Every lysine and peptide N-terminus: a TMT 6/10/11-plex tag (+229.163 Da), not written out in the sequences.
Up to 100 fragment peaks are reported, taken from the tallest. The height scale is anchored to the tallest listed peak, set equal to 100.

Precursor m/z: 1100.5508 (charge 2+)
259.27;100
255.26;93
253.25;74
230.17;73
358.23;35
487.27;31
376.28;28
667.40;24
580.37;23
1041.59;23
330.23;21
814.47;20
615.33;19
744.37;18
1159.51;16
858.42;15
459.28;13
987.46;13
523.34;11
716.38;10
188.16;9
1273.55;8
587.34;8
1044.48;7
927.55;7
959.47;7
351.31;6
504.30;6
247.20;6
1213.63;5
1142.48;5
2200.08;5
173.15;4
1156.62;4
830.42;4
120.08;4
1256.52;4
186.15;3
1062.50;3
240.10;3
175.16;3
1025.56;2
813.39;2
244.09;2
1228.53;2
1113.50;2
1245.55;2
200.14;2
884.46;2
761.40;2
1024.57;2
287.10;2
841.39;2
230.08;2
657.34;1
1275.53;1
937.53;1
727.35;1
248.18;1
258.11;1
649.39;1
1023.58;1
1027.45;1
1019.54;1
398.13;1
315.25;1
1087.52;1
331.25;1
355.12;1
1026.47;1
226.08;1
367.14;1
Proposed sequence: QEQENEGN(deam)NIFSGFK
Estimated probability: 99%
Alternative assignments: none found
Formula: C90[13C]8H148N22[15N]2O33; Share of listed intensity explained: 59%; Cleavages seen: 14 of 14; Precursor neutral mass: 2199.087 Da
Peak labels: 230.17 intact tag, 358.23 b(1), 487.27 b(2), 376.28 y(1), 667.40 y(4), 580.37 y(3), 1041.59 y(7), 330.23 a(1), 814.47 y(5), 615.33 b(3), 744.37 b(4), 1159.51 b(8), 858.42 b(5), 459.28 a(2), 987.46 b(6), 523.34 y(2), 716.38 a(4), 1273.55 b(9), 587.34 a(3), 1044.48 b(7), 927.55 y(6), 959.47 a(6), 1213.63 y(9), 1142.48 b(8)-NH3, 2200.08 prec, 1156.62 y(8), 830.42 a(5), 120.08 imm(F), 1256.52 b(9)-NH3, 240.10 int. EQ-H2O, 244.09 int. EN, 1245.55 a(9), 1024.57 y(7)-NH3, 287.10 int. GN(deam)N, 841.39 b(5)-NH3, 230.08 int. N(deam)N, 727.35 b(4)-NH3, 258.11 int. EQ, 649.39 y(4)-H2O, 1023.58 y(7)-H2O, 1027.45 b(7)-NH3, 1026.47 b(7)-H2O, 226.08 int. EN-H2O

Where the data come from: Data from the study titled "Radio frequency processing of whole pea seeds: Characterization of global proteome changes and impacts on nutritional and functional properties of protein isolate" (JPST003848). The sample was sourced from Lathyrus oleraceus subsp. oleraceus. The sample: material: seed protein isolate. Digestion: trypsin. The measurements were made on Q Exactive.